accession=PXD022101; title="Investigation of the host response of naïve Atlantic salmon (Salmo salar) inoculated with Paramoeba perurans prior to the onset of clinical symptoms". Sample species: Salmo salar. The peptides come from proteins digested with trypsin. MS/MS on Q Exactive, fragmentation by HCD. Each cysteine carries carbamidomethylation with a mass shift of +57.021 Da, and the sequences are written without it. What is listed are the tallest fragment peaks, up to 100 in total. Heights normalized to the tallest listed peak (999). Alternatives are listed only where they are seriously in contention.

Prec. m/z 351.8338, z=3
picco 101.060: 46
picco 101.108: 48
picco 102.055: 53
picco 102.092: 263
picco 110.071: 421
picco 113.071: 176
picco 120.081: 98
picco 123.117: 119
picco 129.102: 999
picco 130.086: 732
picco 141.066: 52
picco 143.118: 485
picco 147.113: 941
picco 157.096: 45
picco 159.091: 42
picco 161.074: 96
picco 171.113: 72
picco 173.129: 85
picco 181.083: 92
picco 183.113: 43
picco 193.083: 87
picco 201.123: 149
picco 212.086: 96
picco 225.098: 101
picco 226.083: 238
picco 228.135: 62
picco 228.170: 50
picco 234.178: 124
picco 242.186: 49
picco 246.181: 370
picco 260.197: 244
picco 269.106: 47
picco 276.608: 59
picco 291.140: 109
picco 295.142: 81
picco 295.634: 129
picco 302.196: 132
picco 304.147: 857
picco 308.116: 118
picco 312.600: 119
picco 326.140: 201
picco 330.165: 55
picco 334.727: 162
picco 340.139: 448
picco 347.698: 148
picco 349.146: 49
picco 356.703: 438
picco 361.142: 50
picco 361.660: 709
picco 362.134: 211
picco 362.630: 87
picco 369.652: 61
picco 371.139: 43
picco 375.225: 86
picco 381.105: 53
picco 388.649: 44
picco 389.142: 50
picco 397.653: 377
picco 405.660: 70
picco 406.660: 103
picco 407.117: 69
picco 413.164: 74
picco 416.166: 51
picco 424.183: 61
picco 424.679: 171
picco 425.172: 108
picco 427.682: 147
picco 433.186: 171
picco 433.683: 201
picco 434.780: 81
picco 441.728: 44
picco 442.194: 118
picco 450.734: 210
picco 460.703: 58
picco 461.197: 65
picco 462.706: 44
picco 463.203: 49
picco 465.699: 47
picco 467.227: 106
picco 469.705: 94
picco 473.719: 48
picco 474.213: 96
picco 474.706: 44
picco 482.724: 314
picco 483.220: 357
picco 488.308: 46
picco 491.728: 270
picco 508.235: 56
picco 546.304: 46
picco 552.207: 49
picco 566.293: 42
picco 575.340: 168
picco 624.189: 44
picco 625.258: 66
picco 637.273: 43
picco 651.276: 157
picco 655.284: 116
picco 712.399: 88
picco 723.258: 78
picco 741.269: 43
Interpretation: AVQNLDDIK + a calcium ion in place of two protons (+37.947 Da) (site open)
Confidence: fairly high
Peak identities: [(101.108, "K immonium"), (129.102, "y1-18"), (130.086, "y1-17"), (143.118, "a2"), (147.113, "y1"), (171.113, "b2"), (242.186, "y2-18"), (260.197, "y2"), (369.652, "y6-17(2+)"), (375.225, "y3"), (381.105, "NLD(ca) internal"), (433.186, "y7-18(2+)"), (433.683, "y7-17(2+)"), (442.194, "y7(2+)"), (482.724, "y8-18(2+)"), (483.220, "y8-17(2+)"), (491.728, "y8(2+)")]